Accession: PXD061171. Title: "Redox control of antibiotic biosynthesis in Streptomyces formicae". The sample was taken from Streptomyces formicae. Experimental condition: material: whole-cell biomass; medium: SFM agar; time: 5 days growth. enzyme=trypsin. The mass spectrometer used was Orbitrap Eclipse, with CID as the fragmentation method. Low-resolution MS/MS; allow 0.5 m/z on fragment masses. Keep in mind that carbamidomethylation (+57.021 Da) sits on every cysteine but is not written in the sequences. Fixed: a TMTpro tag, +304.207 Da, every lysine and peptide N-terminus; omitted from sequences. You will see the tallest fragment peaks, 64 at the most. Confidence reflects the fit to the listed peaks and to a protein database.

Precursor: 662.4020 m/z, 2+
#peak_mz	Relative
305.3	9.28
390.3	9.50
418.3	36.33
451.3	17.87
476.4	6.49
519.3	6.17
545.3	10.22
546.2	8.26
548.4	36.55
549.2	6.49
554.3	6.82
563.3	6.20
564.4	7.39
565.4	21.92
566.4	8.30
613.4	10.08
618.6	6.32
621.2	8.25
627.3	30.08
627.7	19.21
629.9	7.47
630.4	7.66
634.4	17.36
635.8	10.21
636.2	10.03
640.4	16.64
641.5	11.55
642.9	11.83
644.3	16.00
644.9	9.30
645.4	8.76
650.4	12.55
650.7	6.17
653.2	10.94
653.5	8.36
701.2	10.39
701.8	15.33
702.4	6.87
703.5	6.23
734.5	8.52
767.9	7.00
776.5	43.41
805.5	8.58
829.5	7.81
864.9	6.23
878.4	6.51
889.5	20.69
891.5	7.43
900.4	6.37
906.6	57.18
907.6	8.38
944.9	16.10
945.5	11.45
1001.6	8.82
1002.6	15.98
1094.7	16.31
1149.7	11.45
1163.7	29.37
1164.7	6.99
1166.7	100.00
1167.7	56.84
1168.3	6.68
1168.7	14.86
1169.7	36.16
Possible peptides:
* ITAGEILFR, 0.99
Mods: only the fixed ones
Formula: C55[13C]7H103N13[15N]2O16
Theoretical neutral mass: 1322.7883 Da
Explained intensity: 28%
Bonds covered: 7 of 8
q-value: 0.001
Protein's organism: Streptomyces formicae
Measured neutral mass: 1322.789 Da
Ion assignments: 390.3 is a1 | 418.3 is b1 | 519.3 is b2 | 548.4 is y4 | 630.4 is b4-NH3 | 653.5 is precursor-H2O 2+ | 734.5 is y6 | 776.5 is b5 | 805.5 is y7 | 889.5 is b6 | 906.6 is y8 | 907.6 is y8 iso1 | 1002.6 is b7 | 1149.7 is b8